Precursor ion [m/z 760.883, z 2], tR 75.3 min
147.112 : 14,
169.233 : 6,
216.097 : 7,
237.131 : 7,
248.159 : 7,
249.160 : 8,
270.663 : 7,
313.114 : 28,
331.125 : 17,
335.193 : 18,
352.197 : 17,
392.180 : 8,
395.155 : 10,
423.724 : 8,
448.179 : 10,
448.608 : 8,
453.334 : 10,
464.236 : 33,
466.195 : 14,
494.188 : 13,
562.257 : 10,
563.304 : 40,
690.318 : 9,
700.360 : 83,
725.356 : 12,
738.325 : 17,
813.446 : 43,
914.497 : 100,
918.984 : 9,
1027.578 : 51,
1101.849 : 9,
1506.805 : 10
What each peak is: 147.112 -> y1, 248.159 -> y2, 335.193 -> y3, 464.236 -> y4, 563.304 -> y5, 700.360 -> y6, 813.446 -> y7, 914.497 -> y8, 1027.578 -> y9, 725.356 -> y13++, 216.097 -> b3, 331.125 -> b4, 494.188 -> b5, 313.114 -> b4-H2O, 690.318 -> b7-H2O, 466.195 -> a5, 352.197 -> internal-TIH, 392.180 -> internal-DYL
Peptide call: AGSDYLTIHVESTK
Conf.: very strong, 99%
Modifications: none | Chemical formula: C66H105N17O24 | Monoisotopic mass: 1519.7518 Da | Intensity explained: 80% | Cleavages seen: 12 of 13 | Protein match: Ribulose-phosphate 3-epimerase (rpe, A0A1Z3N6J6) | Residues: 79-92 | Protein's organism: Bdellovibrio bacteriovorus | Precursor neutral mass: 1519.751 Da

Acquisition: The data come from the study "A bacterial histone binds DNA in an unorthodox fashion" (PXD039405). Experimental condition: organism: Bdellovibrio bacteriovorus; material: cells; extract: whole cell extract; method: Q Exactive, HCD, 120 min gradient. Peptides were produced with trypsin as the protease. Ions fragmented via HCD.